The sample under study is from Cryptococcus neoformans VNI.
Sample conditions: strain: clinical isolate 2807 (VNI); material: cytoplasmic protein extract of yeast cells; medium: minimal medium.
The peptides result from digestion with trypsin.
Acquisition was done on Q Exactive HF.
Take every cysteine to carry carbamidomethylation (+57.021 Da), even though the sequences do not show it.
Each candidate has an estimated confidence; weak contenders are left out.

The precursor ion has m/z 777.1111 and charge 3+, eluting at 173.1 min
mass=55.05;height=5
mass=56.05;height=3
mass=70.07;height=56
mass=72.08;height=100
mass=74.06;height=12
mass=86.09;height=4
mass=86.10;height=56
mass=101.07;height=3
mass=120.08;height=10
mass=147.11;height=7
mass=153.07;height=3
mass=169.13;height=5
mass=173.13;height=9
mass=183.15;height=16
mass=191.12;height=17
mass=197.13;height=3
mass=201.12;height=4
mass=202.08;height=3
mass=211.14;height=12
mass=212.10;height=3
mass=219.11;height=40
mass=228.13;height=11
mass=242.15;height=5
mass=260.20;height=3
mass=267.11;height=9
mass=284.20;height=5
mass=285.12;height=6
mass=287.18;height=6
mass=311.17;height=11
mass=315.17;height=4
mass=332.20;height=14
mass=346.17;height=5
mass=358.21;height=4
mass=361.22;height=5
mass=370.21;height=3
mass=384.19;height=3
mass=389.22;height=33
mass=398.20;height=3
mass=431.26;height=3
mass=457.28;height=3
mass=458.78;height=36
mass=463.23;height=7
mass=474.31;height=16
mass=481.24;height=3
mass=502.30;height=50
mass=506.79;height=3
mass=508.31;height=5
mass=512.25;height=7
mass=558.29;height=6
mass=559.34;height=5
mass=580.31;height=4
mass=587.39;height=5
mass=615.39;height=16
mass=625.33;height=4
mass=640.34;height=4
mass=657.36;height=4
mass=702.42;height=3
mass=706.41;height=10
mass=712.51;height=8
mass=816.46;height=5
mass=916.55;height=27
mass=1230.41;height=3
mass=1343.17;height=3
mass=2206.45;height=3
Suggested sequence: AFIGIISNPVNSTVPIFAEVLK
Estimated confidence: 99%
PTMs: none | Monoisotopic mass: 2328.3093 Da | Precursor mass error: +0.9 ppm | Share of listed intensity explained: 85% | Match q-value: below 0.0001 | Protein match: Malate dehydrogenase (CNAG_03225, J9VXN5) | Species: Cryptococcus neoformans | Measured neutral mass: 2328.311 Da | Order not shown by the fragments: A1-F2, P9-T13, P15-I16, A18-V20
Peak labels:
70.07 → immonium P
72.08 → immonium V
74.06 → y1++
86.10 → immonium L/I
120.08 → immonium F
147.11 → y1
169.13 → internal-PV-CO
173.13 → internal-IS-CO
183.15 → internal-PI-CO
191.12 → a2
197.13 → internal-PV
201.12 → internal-IS
202.08 → internal-SN
211.14 → internal-PI
212.10 → internal-NP
219.11 → b2
260.20 → y2
284.20 → internal-IGI
311.17 → internal-NPV
315.17 → internal-ISN
332.20 → b3
358.21 → internal-PIF
361.22 → a4
389.22 → b4
398.20 → internal-SNPV
431.26 → internal-FIGI
457.28 → internal-VPIF
458.78 → y8++
474.31 → a5
502.30 → b5
508.31 → y9++
558.29 → internal-PIFAE
559.34 → y5
587.39 → a6
615.39 → b6
657.36 → internal-PIFAEV
702.42 → b7
706.41 → y6
816.46 → b8
916.55 → y8